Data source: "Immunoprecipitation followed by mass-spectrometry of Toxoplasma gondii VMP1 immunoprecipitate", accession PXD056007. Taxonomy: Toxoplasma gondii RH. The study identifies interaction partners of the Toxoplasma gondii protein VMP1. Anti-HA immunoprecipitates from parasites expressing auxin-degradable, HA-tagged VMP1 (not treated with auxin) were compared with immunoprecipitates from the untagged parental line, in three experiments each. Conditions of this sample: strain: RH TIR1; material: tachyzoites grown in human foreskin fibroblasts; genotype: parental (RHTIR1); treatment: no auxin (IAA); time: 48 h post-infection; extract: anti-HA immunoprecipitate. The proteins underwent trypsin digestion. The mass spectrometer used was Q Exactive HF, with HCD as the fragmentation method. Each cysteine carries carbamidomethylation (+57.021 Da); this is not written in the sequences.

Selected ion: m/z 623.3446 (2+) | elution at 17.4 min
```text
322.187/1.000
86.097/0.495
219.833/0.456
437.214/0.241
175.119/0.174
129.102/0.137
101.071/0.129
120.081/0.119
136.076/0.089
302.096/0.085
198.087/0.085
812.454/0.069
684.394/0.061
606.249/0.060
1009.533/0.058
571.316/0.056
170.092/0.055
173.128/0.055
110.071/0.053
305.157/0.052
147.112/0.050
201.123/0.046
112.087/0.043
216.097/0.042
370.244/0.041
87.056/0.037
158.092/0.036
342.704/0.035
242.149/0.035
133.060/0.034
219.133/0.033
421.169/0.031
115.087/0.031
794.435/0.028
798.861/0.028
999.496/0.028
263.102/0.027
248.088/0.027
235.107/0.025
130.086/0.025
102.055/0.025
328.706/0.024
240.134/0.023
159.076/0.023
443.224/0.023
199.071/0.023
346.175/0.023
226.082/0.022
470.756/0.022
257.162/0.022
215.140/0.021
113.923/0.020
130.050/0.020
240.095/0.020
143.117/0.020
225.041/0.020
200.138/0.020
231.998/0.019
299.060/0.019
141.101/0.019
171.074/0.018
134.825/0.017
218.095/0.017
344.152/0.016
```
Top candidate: KQISNLQQSIS, 90%
Chemical formula: C52H92N16O19
Monoisotopic mass: 1244.6725 Da
Mass error: +1.8 ppm
From protein: Keratin, type II cytoskeletal 1 (KRT1, P04264)
Position in protein: 417-427
Organism: Homo sapiens
Observed mass: 1244.675 Da
Residues whose order the peaks leave open: K1-Q2, S4-N5, I10-S11
Peak labels: 86.097: Imm-L/I, 87.056: Imm-N, 101.071: Imm-Q, 201.123: y2-H2O, 219.133: y2, 240.134: b2-NH3, 257.162: b2, 342.704: b6(2+), 344.152: int. QQS, 370.244: b3, 443.224: int. QISN, 470.756: b8(2+), 571.316: b5, 684.394: b6, 794.435: b7-H2O, 812.454: b7, 1009.533: b9-H2O